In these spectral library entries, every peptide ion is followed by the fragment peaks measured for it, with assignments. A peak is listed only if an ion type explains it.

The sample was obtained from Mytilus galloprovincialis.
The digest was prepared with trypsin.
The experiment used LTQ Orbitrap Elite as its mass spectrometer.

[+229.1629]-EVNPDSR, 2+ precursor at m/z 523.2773
102.055; 2 (E immonium)
112.087; 5 (R-NH3 immonium)
158.093; 9 (y1-NH3)
175.119; 20 (y1)
185.092; 3 (int(PD-CO))
213.087; 4 (int(PD))
230.170; 27 (tag ion)
244.140; 4 (y2-H2O)
245.125; 8 (y2-NH3)
262.151; 100 (y2)
300.120; 2 (int(PDS))
331.219; 9 (a1)
359.213; 25 (b1)
360.152; 2 (y3-NH3)
377.179; 3 (y3)
430.287; 7 (a2)
457.205; 14 (y4-NH3)
458.281; 22 (b2)
474.230; 5 (y4)
544.331; 8 (a3)
572.325; 40 (b3)
588.270; 5 (y5)
687.346; 8 (y6)
767.373; 3 (b5-NH3)
784.404; 49 (b5)
Chance of being right: 99%

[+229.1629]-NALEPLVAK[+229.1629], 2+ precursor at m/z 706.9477
230.170; 100 (tag ion)
344.214; 28 (b1)
376.276; 33 (y1)
387.255; 6 (a2)
415.251; 25 (b2)
447.314; 9 (y2)
500.338; 12 (a3)
528.334; 27 (b3)
546.382; 12 (y3)
629.384; 14 (a4)
657.377; 41 (b4)
756.517; 48 (y5)
867.511; 8 (b6)
1069.674; 8 (y8)
Chance of being right: 99%

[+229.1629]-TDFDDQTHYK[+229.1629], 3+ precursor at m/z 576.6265
110.072; 76 (H immonium)
120.081; 12 (F immonium)
136.076; 8 (Y immonium)
211.120; 4 (int(TH-CO))
230.171; 38 (tag ion)
239.115; 6 (int(TH))
273.136; 5 (int(HY-CO))
301.131; 4 (int(HY))
303.224; 4 (a1)
331.220; 6 (b1)
376.276; 51 (y1)
446.245; 33 (b2)
539.340; 94 (y2)
565.319; 5 (a3)
593.314; 20 (b3)
676.398; 29 (y3)
708.343; 41 (b4)
777.448; 11 (y4)
823.368; 100 (b5)
923.432; 8 (a6)
951.427; 37 (b6)
1024.477; 12 (a7)
1034.466; 16 (b7-H2O)
1052.469; 6 (b7)
Chance of being right: 99%

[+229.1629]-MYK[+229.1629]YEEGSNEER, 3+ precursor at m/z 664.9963
102.055; 8 (E immonium)
112.087; 8 (R-NH3 immonium)
136.076; 9 (Y immonium)
158.093; 16 (y1-NH3)
175.120; 45 (y1)
230.171; 100 (tag ion)
287.136; 6 (y2-NH3)
304.162; 42 (y2)
333.217; 17 (a1)
361.211; 24 (b1)
524.276; 11 (b2)
530.223; 10 (y4-NH3)
691.300; 25 (y6)
820.343; 18 (y7)
949.384; 15 (y8)
1112.451; 37 (y9)
Chance of being right: 99%